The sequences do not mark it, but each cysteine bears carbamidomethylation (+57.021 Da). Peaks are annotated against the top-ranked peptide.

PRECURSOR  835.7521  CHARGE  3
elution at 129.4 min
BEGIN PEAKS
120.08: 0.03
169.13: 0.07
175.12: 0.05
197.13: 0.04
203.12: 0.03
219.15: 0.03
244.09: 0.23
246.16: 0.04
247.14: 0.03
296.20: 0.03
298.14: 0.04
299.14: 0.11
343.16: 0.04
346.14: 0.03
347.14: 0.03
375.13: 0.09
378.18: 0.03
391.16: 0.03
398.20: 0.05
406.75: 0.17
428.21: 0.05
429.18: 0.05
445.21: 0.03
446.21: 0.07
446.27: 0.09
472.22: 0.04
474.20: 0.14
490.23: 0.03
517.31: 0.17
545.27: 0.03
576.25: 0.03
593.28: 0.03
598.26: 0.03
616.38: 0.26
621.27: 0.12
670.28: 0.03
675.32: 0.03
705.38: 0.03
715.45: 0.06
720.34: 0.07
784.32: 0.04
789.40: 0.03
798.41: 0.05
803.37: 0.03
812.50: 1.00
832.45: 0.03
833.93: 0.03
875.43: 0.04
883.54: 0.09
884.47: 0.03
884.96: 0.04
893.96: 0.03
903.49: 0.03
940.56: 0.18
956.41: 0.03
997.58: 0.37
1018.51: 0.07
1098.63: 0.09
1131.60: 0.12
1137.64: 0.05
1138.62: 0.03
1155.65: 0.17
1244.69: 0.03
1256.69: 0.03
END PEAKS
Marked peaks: Imm-F 120.08, int(PV-CO) 169.13, y1 175.12, int(PV) 197.13, int(VF-CO) 219.15, b3 244.09, y2 246.16, int(VF) 247.14, int(PVV) 296.20, int(DMV) 346.14, a4 347.14, b4 375.13, int(MVF) 378.18, y8^2+ 406.75, a5 446.21, y4 446.27, b5 474.20, y5 517.31, a6 593.28, y6 616.38, b6 621.27, y17-H2O^2+ 705.38, y7 715.45, b7 720.34, y19-H2O^2+ 798.41, y8 812.50, y20-H2O^2+ 833.93, y9 883.54, y10 940.56, y11 997.58, y12 1098.63, y13-H2O 1137.64, y13-NH3 1138.62, y13 1155.65, y14 1256.69
Candidate peptides:
#1 GADMVFVTAGEGGGTGTGGAPVVASIAR (99%)
Elemental formula: C106H173N31O37S; Precursor mass error: +0.6 ppm; Bond coverage: 18 of 27; Protein: Cell division protein FtsZ (ftsZ, P9WN95); Taxon: Mycobacterium tuberculosis; Observed mass: 2504.234 Da; Residues whose order the peaks leave open: G1-D3, T8-G14, S25-I26
Another precursor seems to contribute: LANEILDASNGLGASVK (2+), giving y9 832.45, y10 903.49, y11 1018.51, y12 1131.60, y13 1244.69

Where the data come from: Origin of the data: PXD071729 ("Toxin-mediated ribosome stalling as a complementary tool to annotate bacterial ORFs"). Sample organism: Mycobacterium tuberculosis H37Rv. The protease here was trypsin. Spectra from Orbitrap Eclipse.